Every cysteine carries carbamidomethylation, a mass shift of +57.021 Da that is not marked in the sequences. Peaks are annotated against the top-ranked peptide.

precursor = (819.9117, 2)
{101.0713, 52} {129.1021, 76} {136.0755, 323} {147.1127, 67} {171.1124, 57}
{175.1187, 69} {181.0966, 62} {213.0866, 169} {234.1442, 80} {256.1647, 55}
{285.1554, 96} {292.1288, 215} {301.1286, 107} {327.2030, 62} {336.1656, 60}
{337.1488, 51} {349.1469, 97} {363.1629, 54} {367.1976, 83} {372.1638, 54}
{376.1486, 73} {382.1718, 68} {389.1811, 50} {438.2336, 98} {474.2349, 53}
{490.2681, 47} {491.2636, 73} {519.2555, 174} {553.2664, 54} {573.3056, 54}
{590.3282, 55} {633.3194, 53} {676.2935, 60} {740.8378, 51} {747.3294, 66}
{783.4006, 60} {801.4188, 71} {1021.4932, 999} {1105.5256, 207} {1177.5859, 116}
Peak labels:
y1 +K 147.1127
y7 633.3194
y11 1021.4932
y13 +GV 1177.5859
b2 +VA 171.1124
b5 +YQG 519.2555
y1-H2O 129.1021
a5 491.2636
QGV internal 285.1554
YQ internal 292.1288
AYQ internal 363.1629
PGAY internal 389.1811
imm Q 101.0713
imm Y 136.0755
Top candidate: VAYQGVPGAYSEAAAGK (90%)
Modified residues: none; Precursor mass error: +2.4 ppm; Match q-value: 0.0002; Precursor neutral mass: 1637.809 Da; Order not shown by the fragments: V1-A2, Y3-Q4, P7-Y10, S11-G16

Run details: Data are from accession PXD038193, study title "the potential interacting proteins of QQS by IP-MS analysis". This one is from Arabidopsis thaliana. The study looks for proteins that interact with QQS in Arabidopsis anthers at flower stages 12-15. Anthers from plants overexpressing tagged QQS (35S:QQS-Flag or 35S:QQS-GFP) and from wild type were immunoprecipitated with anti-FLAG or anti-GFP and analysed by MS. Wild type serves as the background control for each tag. Experimental condition: material: anthers; time: flower stage 12-15; genotype: wild type; extract: anti-FLAG immunoprecipitation. Digestion enzyme: trypsin. Mass spectrometer LTQ, fragmentation HCD.